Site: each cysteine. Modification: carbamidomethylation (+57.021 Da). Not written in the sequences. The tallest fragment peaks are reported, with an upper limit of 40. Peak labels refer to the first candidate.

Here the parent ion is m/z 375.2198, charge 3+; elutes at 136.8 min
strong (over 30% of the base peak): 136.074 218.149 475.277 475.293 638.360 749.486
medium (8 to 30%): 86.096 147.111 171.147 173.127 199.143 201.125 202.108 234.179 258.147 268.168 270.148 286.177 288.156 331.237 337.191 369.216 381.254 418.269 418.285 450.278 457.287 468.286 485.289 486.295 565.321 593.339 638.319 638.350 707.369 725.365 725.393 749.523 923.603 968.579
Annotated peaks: y5 = 475.293, Imm-Y = 136.074, y2 = 218.149, p-H2O 3+ = 369.216, b2 = 199.143, y4 = 418.269, b5 = 486.295, b5-H2O = 468.286, b3-H2O = 268.168, y6 = 638.350, y3 = 331.237, y5-H2O = 457.287, b4-H2O = 381.254, y7-H2O = 707.369, y2-NH3 = 201.125, Imm-L/I = 86.096, y7 = 725.393, b3 = 286.177, a2 = 171.147, internal-GSI = 258.147, internal-SLS-H2O = 270.148, internal-SLS = 288.156, y1 = 147.111
Proposed peptide: VVSLSYGSIAK - 99%
PTMs: none
Molecular formula: C51H86N12O16
Theoretical neutral mass: 1122.6285 Da
Precursor mass error: +8.1 ppm
Explained intensity: 61%
Cleavages seen: 9 of 10
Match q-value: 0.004

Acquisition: Sample origin: Xenopus laevis. Digestion of the proteins employed trypsin.